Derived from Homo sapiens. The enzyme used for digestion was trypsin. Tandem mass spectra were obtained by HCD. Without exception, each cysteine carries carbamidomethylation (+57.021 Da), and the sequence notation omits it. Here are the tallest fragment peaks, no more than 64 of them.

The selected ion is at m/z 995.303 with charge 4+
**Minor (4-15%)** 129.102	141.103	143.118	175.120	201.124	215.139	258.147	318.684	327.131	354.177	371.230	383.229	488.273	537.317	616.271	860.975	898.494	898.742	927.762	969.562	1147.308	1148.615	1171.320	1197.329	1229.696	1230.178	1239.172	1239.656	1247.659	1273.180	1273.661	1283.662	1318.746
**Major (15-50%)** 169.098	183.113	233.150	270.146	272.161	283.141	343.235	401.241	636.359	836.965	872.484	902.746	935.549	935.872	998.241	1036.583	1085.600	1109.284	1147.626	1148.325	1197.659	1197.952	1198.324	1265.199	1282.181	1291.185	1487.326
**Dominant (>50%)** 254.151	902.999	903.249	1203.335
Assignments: {"175.120": "y_1", "183.113": "b_2-H2O", "201.124": "b_2", "254.151": "b_3-H2O", "258.147": "internal SAV", "272.161": "b_3", "283.141": "internal PAN", "318.684": "y_5²⁺", "343.235": "a_4", "354.177": "internal PANA", "371.230": "b_4", "616.271": "internal PANAFD", "636.359": "y_5", "935.549": "y_25³⁺", "998.241": "y_27³⁺", "1036.583": "y_28³⁺", "1085.600": "y_29³⁺", "1109.284": "y_30³⁺", "1147.308": "y_31³⁺", "1203.335": "y_33³⁺"}
Possible sequences:
  ISAVPANAFDSTPNLKGIFLRFNKLAVGSVVDSAFRR | 90%
Chemical formula: C181H289N51O50 | Theoretical neutral mass: 3977.1639 Da | Share of listed intensity explained: 36% | Bond coverage: 11 of 36 | From protein: Podocan (PODN, Q7Z5L7) | Protein's organism: Homo sapiens | Neutral mass: 3977.183 Da